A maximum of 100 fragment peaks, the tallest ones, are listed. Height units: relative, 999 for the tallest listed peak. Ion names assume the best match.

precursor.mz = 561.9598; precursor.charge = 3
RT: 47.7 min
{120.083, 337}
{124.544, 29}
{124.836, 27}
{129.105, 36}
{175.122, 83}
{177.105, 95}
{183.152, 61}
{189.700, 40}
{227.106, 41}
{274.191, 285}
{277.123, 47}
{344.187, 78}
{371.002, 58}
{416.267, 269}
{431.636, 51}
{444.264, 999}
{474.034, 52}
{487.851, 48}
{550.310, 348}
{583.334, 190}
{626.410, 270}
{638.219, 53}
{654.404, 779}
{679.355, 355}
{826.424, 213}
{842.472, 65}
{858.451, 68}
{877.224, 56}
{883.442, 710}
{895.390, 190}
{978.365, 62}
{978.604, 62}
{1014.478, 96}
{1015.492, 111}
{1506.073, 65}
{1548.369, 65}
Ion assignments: 175.122 = y1 | 274.191 = y2 | 550.310 = y4 | 679.355 = y5 | 826.424 = y6 | 883.442 = y7 | 444.264 = b4 | 654.404 = b6 | 858.451 = b8 | 416.267 = a4 | 626.410 = a6 | 277.123 = internal FE | 120.083 = imm(F)
Best match: RSSIPLM[Oxidation]GFEFEVR, 0.90
Elemental formula: C75H118N20O22S
Explained intensity: 74%
Bond coverage: 8 of 13
Protein match: WD repeat and FYVE domain-containing protein 2 (WDFY2, Q96P53)
Protein positions: 329-342

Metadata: The specimen is from Homo sapiens. The peptides come from proteins digested with trypsin. The data were collected using HCD fragmentation.